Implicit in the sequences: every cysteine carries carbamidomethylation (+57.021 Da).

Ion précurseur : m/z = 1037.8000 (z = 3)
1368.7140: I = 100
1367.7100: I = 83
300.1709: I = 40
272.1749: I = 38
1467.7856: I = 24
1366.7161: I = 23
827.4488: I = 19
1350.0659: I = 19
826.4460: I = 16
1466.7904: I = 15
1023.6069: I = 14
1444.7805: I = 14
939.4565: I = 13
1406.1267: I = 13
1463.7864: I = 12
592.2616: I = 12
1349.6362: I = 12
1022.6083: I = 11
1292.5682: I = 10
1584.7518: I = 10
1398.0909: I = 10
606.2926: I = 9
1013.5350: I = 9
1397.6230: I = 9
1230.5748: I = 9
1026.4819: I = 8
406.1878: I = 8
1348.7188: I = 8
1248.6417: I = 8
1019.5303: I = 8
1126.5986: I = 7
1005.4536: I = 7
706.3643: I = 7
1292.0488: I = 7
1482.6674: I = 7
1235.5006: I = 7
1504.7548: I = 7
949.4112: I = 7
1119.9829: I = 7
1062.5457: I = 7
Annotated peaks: a2 (272.1749), b2 (300.1709), y3 (406.1878), y4 (592.2616), y7 (939.4565), y17++ (1005.4536), y8 (1026.4819), y19++ (1119.9829), y10 (1230.5748), y22++ (1292.0488), y11-H2O (1349.6362), y24-NH3++ (1397.6230), y24++ (1406.1267), y12 (1482.6674)
Plausible peptides:
1. LWLDNTENDLNQGDDHGFSPLHWACR selected as M+1 [0.85]
2. LWLDN(+0.98)TENDLNQGDDHGFSPLHWACR [0.05]
A deamidated peptide is hard to tell from a heavier isotope of the unmodified one.
Modified residues: only the fixed ones
Formula: C135H192N40O44S
Matched intensity: 29%
From protein: Scaffold protein ILK (ILK, Q13418)
Location: 18-43
Protein's organism: Homo sapiens
Precursor neutral mass: 3110.378 Da (M+1 peak)

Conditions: The sample derives from Homo sapiens. Experimental condition: strain: OVISE; material: cultured cells; genotype: ARID1A mutant with tet-inducible wild-type ARID1A; treatment: vehicle (DMSO); time: 96 h; medium: RPMI 1640 with 10% fetal calf serum. Digestion of the proteins employed trypsin. Ion dissociation was performed by HCD.